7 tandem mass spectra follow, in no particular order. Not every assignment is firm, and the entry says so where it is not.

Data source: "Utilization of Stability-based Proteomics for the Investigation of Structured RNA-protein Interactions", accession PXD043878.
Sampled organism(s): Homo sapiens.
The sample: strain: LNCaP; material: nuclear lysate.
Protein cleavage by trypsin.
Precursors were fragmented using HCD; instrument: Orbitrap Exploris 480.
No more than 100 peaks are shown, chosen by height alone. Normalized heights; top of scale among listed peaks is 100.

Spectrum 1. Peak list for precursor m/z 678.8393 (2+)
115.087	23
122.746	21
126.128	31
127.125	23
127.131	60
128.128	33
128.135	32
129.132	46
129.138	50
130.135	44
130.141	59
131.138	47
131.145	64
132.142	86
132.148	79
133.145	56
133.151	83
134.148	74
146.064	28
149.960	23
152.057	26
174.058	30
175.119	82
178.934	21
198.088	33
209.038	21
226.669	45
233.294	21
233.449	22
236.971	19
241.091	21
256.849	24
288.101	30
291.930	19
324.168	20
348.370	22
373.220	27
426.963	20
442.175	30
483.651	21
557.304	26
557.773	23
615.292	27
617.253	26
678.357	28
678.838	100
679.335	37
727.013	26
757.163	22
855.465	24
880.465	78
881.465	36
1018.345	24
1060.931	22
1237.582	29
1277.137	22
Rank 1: [+42.0106]-MNTAPSRPSPTR
Probability: 0.70
Lower-ranked matches: none
Peak assignments:
  126.128 reporter ion
  127.125 reporter ion
  127.131 reporter ion
  128.128 reporter ion
  128.135 reporter ion
  129.132 reporter ion
  129.138 reporter ion
  130.135 reporter ion
  130.141 reporter ion
  131.138 reporter ion
  131.145 reporter ion
  132.142 reporter ion
  132.148 reporter ion
  133.145 reporter ion
  133.151 reporter ion
  134.148 reporter ion
  146.064 a1
  174.058 b1
  175.119 y1
  288.101 b2
  373.220 y3
  442.175 b4-H2O
  557.304 y5
  678.838 precursor 2+
  679.335 precursor 2+ isotope
  880.465 y8-NH3
  881.465 y8-NH3 isotope

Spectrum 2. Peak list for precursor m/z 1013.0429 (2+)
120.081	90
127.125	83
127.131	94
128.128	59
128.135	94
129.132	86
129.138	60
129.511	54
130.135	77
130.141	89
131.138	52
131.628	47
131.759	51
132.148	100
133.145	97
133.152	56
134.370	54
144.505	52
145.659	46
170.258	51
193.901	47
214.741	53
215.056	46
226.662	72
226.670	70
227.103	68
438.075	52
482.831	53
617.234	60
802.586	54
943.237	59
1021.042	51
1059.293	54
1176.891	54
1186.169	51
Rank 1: unknown

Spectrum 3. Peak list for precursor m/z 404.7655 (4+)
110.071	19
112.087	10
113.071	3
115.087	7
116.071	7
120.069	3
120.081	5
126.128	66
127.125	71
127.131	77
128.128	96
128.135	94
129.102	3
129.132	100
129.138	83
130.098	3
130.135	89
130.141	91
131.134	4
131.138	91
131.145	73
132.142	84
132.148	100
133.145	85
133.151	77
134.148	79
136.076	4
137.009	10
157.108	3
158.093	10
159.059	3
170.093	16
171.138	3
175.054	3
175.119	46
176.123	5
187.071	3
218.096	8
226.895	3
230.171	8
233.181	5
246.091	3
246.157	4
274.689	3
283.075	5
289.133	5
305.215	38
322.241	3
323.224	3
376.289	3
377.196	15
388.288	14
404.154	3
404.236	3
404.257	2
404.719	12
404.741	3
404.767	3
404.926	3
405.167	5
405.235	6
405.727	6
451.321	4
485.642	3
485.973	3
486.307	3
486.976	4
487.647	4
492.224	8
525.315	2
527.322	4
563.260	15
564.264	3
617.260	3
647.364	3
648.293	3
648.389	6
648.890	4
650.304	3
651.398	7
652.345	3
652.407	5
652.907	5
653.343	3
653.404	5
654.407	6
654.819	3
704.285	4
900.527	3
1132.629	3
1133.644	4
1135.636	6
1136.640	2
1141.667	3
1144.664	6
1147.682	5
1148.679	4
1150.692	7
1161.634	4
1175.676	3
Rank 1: unknown

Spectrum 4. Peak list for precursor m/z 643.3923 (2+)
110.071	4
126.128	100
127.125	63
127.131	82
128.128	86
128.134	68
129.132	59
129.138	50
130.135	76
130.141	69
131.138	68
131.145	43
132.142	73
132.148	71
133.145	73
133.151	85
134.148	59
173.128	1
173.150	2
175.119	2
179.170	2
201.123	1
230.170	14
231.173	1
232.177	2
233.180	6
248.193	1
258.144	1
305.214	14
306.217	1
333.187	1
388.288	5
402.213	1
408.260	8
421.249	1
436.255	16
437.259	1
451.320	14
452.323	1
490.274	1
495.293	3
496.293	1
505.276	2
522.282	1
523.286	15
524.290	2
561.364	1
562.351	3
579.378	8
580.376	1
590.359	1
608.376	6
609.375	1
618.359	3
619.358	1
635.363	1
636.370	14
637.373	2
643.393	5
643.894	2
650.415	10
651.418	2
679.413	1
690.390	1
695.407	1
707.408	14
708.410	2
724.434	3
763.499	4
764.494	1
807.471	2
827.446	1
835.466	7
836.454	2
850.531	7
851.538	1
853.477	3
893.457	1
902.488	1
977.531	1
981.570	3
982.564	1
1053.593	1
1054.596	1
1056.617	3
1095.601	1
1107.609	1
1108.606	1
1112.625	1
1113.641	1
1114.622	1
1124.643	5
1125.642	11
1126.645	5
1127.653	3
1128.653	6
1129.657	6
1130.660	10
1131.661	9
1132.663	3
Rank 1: unassigned

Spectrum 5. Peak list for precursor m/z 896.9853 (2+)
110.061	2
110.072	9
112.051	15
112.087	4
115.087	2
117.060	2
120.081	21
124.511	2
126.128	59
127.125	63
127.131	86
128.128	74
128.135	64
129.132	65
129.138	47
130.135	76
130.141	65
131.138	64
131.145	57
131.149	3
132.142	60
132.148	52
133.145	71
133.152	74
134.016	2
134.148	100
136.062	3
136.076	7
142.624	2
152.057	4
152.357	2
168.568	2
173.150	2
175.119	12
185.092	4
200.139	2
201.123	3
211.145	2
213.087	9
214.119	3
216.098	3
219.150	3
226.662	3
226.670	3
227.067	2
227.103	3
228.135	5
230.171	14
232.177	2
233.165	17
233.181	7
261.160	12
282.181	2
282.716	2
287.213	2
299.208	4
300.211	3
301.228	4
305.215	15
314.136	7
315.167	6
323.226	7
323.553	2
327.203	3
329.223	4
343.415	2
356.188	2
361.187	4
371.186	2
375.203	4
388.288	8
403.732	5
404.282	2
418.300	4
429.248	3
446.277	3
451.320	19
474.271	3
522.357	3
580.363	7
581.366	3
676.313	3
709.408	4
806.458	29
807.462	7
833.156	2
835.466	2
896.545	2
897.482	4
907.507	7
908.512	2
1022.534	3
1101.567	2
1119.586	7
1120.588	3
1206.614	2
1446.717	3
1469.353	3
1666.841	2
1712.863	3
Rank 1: no peptide assigned

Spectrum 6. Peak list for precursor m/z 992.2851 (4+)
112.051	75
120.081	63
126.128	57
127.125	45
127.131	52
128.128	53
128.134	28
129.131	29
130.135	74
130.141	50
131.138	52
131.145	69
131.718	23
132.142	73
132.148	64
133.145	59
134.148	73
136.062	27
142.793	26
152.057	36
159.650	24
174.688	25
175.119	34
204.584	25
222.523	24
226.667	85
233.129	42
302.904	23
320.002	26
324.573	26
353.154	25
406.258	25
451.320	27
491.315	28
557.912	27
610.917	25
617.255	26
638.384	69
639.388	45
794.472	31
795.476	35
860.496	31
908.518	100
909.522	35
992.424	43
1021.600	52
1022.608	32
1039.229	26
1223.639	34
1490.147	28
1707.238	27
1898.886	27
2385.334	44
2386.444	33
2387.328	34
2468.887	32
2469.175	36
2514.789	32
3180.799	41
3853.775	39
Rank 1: unassigned

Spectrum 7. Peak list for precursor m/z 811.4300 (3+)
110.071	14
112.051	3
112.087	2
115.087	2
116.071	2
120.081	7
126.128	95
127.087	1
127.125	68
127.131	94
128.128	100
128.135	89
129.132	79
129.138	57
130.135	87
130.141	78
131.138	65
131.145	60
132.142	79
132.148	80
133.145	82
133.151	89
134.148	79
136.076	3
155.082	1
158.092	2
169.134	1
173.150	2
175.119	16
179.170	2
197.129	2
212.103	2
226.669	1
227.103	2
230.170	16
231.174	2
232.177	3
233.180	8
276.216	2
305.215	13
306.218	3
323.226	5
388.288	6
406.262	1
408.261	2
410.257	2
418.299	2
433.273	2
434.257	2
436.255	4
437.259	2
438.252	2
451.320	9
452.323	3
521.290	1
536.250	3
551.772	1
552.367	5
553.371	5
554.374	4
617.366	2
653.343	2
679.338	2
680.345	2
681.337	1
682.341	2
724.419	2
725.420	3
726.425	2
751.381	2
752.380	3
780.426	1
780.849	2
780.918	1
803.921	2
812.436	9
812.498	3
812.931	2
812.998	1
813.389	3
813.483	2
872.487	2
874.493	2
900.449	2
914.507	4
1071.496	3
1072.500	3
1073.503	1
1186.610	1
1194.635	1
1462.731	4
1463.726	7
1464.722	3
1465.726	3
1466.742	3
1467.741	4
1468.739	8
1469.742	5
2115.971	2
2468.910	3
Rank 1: unknown